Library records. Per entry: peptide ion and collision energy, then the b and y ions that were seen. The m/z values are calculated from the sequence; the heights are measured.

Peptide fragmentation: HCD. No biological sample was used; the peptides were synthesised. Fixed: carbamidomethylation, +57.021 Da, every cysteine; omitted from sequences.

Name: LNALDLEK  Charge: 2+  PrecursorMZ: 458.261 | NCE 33
147.113, 350 "y1" / 228.134, 618 "b2" / 276.155, 394 "y2" / 299.171, 233 "b3" / 389.239, 470 "y3"
504.266, 810 "y4" / 527.282, 78 "b5" / 617.350, 481 "y5" / 688.388, 1000 "y6" / 802.430, 888 "y7"

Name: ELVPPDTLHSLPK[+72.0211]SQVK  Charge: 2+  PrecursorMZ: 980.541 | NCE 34
147.113, 75 "y1" / 243.134, 271 "b2" / 246.181, 52 "y2" / 342.202, 23 "b3" / 374.240, 16 "y3"
461.272, 85 "y4" / 655.377, 12 "y11++" / 661.388, 13 "y5" / 712.891, 15 "y12++" / 758.441, 301 "y6"
761.417, 102 "y13++" / 809.944, 1000 "y14++" / 859.478, 21 "y15++" / 871.525, 53 "y7" / 958.557, 141 "y8"
1095.616, 169 "y9" / 1202.642, 11 "b11" / 1208.700, 43 "y10" / 1309.747, 37 "y11" / 1424.774, 29 "y12"
1521.827, 106 "y13" / 1618.880, 171 "y14"

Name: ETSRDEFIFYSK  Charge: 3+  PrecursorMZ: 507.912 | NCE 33
147.113, 627 "y1" / 199.108, 33 "y3++" / 231.098, 81 "b2" / 234.145, 1000 "y2" / 272.642, 72 "y4++"
329.184, 33 "y5++" / 397.208, 536 "y3" / 544.277, 938 "y4" / 589.258, 65 "b5" / 646.320, 94 "y10++"
657.361, 310 "y5" / 696.843, 38 "y11++" / 718.300, 231 "b6" / 804.429, 75 "y6" / 865.369, 162 "b7"
933.472, 45 "y7"

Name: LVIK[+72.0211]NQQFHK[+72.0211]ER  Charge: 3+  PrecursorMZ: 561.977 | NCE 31
175.119, 276 "y1" / 213.160, 908 "b2" / 252.642, 5 "y3++" / 304.162, 225 "y2" / 320.705, 12 "b5++"
321.172, 64 "y4++" / 326.244, 29 "b3" / 394.706, 18 "y5++" / 458.735, 11 "y6++" / 504.278, 318 "y3"
522.765, 75 "y7++" / 526.360, 11 "b4" / 579.786, 610 "y8++" / 641.337, 419 "y4" / 679.844, 934 "y9++"
736.386, 1000 "y10++" / 755.407, 12 "b11++" / 785.920, 123 "y11++" / 788.405, 364 "y5" / 916.464, 219 "y6"
1044.522, 138 "y7" / 1158.565, 363 "y8" / 1358.681, 22 "y9"

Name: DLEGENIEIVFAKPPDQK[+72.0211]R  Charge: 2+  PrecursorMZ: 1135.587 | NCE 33
175.119, 95 "y1" / 229.118, 88 "b2" / 358.161, 73 "b3" / 375.235, 23 "y2" / 415.182, 46 "b4"
503.294, 217 "y3" / 544.225, 54 "b5" / 618.321, 49 "y4" / 658.268, 67 "b6" / 715.373, 86 "y5"
771.352, 135 "b7" / 812.426, 1000 "y6" / 900.395, 85 "b8" / 940.521, 212 "y7" / 1011.558, 196 "y8"
1013.479, 43 "b9" / 1112.547, 39 "b10" / 1158.627, 288 "y9" / 1257.695, 274 "y10" / 1370.779, 112 "y11"
1499.822, 174 "y12"

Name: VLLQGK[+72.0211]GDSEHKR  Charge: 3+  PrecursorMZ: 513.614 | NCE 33
175.119, 318 "y1" / 213.160, 749 "b2" / 303.214, 109 "y2" / 328.677, 45 "y5++" / 414.702, 110 "y7++"
440.273, 161 "y3" / 514.760, 186 "y8++" / 543.270, 1000 "y9++" / 569.315, 55 "y4" / 607.300, 268 "y10++"
656.347, 329 "y5" / 663.842, 945 "y11++" / 720.384, 291 "y12++" / 771.374, 68 "y6" / 828.396, 625 "y7"
1028.512, 122 "y8" / 1085.533, 614 "y9"